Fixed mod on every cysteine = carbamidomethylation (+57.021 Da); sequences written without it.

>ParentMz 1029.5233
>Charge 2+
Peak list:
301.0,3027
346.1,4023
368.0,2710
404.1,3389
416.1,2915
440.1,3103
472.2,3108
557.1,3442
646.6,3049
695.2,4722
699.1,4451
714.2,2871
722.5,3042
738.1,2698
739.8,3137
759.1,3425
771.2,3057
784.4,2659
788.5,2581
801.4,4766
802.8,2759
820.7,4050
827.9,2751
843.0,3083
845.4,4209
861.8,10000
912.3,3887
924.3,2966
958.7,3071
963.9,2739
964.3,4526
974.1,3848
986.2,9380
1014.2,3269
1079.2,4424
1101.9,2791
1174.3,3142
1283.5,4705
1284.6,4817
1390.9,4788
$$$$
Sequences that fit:
1) [-17.0265]-QYASGSVVHSLILSDEELK (0.90)
Molecular formula: C91H144N22O32; Theoretical neutral mass: 2057.0317 Da; Error: +0.2 ppm; Matched intensity: 13%; Bond coverage: 4 of 18; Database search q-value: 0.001; From protein: Glycosyl transferase, group 1 (Tery_2168, Q113C3); Residues: 1373-1391; Precursor neutral mass: 2057.032 Da; Order not fixed by the main ion series: Y2-A3, S4-V8, S10-K19
Assignments: 1283.5 [y11], 346.1 [b3], 912.3 [b9], 974.1 [y18 2+], 416.1 [b4-NH3]

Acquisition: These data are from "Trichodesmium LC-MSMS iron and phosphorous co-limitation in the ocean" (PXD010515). Species of origin: Trichodesmium erythraeum IMS101. The sample: strain: IMS101. Proteolytic enzyme: trypsin. Acquisition instrument: Orbitrap Fusion. Fragment tolerance: 0.5 m/z.